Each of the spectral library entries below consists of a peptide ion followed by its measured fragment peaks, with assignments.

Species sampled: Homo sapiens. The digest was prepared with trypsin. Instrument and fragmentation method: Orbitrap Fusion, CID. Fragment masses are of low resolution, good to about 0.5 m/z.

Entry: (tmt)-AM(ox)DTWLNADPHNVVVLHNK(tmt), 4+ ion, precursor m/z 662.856
314.1 80 y3++
376.2 84 y1
416.9 80
430.5 84 y9+++
433.6 66
462.7 820 y10+++
474.4 69
490.2 175 y2
562.6 105
563.4 140 b3
574.8 134
576.5 113 y8++
600.3 150 y14+++
617.3 87
623.7 107
627.3 137 y3
628.4 71 y3 13C
631.0 364
631.7 95
640.3 78
641.7 106
642.6 161
644.7 75
645.4 62
647.1 999
648.4 59
650.0 95
651.5 99
652.2 79
653.9 150
654.9 78
657.0 158
677.4 64
683.7 62
684.6 88
693.5 733 y10++
694.6 132
696.2 102 y16+++
701.2 293
711.0 88
720.3 106
726.3 66
730.5 160
733.4 68
750.7 111
751.5 84
758.9 108
778.3 59
786.4 134 y12++
792.7 70
796.7 258
823.1 125
834.6 77 y13-H2O++
843.4 136 y13++
844.0 181
850.4 216 b5
851.4 131 b5 13C
905.7 99 b14++
949.7 65
955.3 129 b15++
963.4 76 b6
1011.8 131 b16++
1263.6 120 b9
1264.6 70 b9 13C
How sure: high, 98%